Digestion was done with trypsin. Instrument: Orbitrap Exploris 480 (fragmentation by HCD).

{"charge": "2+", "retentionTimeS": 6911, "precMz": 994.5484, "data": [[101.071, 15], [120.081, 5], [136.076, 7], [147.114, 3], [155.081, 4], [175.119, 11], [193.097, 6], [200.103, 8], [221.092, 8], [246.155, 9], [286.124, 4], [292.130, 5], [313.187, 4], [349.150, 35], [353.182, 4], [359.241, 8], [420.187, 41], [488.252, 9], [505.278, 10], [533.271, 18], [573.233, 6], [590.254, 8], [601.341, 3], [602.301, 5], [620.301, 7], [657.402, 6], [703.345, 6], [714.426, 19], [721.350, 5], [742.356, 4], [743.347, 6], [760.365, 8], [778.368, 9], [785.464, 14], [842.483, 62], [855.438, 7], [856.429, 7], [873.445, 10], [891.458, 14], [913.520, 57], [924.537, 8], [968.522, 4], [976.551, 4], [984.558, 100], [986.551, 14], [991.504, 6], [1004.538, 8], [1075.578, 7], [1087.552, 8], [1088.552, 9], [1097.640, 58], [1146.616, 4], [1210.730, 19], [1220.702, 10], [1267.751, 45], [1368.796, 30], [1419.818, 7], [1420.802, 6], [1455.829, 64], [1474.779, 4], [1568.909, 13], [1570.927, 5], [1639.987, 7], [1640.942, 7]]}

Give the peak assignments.
175.119 y1 +R | 246.155 y2 +A | 359.241 y3 +L | 657.402 y6 +NAL | 714.426 y7 +G | 785.464 y8 +A | 842.483 y9 +G | 913.520 y10 +A | 984.558 y11 +A | 1097.640 y12 +I | 1210.730 y13 +L | 1267.751 y14 +G | 1368.796 y15 +T | 1455.829 y16 +S | 1568.909 y17 +L | 221.092 b2 +GY | 349.150 b3 +Q | 420.187 b4 +A | 533.271 b5 +L | 620.301 b6 +S | 721.350 b7 +T | 778.368 b8 +G | 891.458 b9 +L | 1004.538 b10 +I | 1075.578 b11 +A | 1146.616 b12 +A | 703.345 b7-18 | 760.365 b8-18 | 873.445 b9-18 | 193.097 a2 | 505.278 a5 | 976.551 a10 | 200.103 int(QA) | 292.130 int(YQ) | 313.187 int(QAL) | 101.071 immonium Q | 136.076 immonium Y

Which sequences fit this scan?
- GYQALSTGLIAAGAGNALLAR 0.99

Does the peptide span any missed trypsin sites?
It has none.